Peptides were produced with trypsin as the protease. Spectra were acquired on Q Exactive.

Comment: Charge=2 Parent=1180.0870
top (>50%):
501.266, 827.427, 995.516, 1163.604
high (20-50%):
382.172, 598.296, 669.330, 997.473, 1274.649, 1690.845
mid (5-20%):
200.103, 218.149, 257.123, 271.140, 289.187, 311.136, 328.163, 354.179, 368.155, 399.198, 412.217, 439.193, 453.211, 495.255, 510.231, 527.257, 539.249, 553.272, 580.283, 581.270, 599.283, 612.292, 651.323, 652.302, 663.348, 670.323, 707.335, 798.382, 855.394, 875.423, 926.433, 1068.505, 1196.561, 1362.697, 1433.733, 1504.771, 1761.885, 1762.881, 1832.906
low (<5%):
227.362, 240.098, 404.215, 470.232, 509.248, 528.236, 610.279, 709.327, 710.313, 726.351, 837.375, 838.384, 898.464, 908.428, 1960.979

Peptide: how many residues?
Peptide length = 26 residues.

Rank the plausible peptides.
{"AAQQGAAAGEAAAQPAPAPTQPDAKA": "99%"}

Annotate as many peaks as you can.
int. AQ 200.103, y2 218.149, int. QQ 257.123, b3 271.140, y3 289.187, int. AQQ 328.163, b4-NH3 382.172, b4 399.198, y4 404.215, int. PDAK 412.217, b5-NH3 439.193, int. PAPTQ 495.255, y5 501.266, b6-H2O 509.248, b6-NH3 510.231, b6 527.257, int. PTQPD 539.249, b7-H2O 580.283, b7-NH3 581.270, b7 598.296, int. PTQPDA 610.279, y6-NH3 612.292, b8-H2O 651.323, b8-NH3 652.302, b8 669.330, b9-NH3 709.327, b9 726.351, y8 827.427, b10-H2O 837.375, b10-H2O 13C 838.384, b10 855.394, y9 898.464, b11-H2O 908.428, b11 926.433, y10 995.516, b12 997.473, b13 1068.505, y12 1163.604, b14 1196.561, y13-NH3 1274.649, y14 1362.697, y15 1433.733, y16 1504.771, y18 1690.845, y19 1761.885, y19 13C 1762.881, y20 1832.906, y22 1960.979